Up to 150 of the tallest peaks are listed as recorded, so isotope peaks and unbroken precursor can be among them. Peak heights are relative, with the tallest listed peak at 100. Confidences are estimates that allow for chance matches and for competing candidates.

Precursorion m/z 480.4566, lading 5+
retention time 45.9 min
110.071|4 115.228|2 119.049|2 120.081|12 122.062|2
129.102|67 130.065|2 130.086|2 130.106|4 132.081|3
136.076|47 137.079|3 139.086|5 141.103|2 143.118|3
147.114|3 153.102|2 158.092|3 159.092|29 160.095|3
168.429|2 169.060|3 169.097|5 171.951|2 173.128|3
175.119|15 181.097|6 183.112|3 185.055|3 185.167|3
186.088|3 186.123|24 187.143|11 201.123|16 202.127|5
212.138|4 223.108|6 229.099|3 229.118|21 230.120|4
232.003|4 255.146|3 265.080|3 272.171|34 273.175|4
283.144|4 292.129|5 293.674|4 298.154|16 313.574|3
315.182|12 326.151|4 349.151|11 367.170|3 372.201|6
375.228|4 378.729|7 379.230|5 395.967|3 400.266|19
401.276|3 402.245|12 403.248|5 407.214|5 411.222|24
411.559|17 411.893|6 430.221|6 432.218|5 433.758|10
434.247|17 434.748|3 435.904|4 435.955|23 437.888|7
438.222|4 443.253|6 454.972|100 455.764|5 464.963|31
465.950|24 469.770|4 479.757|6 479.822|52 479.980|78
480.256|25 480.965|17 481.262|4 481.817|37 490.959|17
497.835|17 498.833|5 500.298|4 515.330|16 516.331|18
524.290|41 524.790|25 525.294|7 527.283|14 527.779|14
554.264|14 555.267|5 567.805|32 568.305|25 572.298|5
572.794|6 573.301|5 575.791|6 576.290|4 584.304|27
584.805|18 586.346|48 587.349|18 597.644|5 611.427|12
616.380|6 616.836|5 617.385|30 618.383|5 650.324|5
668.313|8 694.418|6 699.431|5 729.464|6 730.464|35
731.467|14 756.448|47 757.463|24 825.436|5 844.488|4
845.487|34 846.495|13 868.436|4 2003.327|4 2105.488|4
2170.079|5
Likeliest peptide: GKWKPPMIDNPSYQGIWKPR [0.99]
Modified residues: none | Monoisotopic mass: 2397.2416 Da | Protein: Calnexin (CANX, P27824) | Position in protein: 381-400 | Order not fixed by the main ion series: G1-K2, P5-M7, Y13-Q14
Interpreted peaks:
Y immonium	136.076
Y immonium isotope	137.079
y_1-NH3	158.092
W immonium	159.092
W immonium isotope	160.095
b_2-NH3	169.097
y_1	175.119
b_2	186.123
y_2-NH3	255.146
y_2	272.171
y_2 isotope	273.175
y_4++	293.674
int. PPM	326.151
int. YQG	349.151
b_3	372.201
y_6++	378.729
y_6++ isotope	379.230
y_3	400.266
y_10+++	411.222
y_10+++ isotope	411.559
y_10+++ 2nd isotope	411.893
y_7-NH3++	434.247
y_7-NH3++ isotope	434.748
b_8++	469.770
b_4	500.298
y_8++	524.290
y_8++ isotope	524.790
y_8++ 2nd isotope	525.294
b_9++	527.283
int. PPMID	554.264
int. PPMID isotope	555.267
y_9++	567.805
y_9++ isotope	568.305
b_10-NH3++	575.791
b_10-NH3++ isotope	576.290
b_10++	584.304
b_10++ isotope	584.805
y_4	586.346
y_4 isotope	587.349
y_5	699.431
y_6	756.448
b_7	825.436

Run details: The sample was obtained from Homo sapiens. Digest: trypsin. Fragmentation | HCD.